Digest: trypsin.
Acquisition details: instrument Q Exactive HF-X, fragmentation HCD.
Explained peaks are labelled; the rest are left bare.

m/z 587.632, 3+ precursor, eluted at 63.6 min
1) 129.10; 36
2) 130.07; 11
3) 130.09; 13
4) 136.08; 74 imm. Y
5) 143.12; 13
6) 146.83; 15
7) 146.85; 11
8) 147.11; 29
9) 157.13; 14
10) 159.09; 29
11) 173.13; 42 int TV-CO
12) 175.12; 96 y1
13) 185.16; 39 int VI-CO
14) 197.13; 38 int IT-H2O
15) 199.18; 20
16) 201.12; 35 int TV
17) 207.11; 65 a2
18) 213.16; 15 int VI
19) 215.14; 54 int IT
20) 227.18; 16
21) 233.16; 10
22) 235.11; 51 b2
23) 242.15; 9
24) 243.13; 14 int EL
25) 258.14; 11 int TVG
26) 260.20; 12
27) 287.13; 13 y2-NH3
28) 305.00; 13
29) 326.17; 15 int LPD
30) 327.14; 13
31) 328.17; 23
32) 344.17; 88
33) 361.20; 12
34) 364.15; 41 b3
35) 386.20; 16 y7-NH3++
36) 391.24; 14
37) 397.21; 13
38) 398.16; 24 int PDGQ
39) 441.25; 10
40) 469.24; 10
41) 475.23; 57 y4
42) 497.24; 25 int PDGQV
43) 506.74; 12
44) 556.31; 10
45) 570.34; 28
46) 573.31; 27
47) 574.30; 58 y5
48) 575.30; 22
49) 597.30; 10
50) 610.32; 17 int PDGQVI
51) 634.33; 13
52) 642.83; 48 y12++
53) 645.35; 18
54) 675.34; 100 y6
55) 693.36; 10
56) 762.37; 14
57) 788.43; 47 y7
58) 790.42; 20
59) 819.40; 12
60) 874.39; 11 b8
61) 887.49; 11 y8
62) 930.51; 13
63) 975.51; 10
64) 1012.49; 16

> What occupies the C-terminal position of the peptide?
R (arginine).

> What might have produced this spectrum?
1. AYELPDGQVITVGNER	0.99

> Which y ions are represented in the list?
y1, y4, y5, y6, y7, y8 and y12.

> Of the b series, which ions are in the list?
b2, b3 and b8.

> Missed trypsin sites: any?
Count: 0.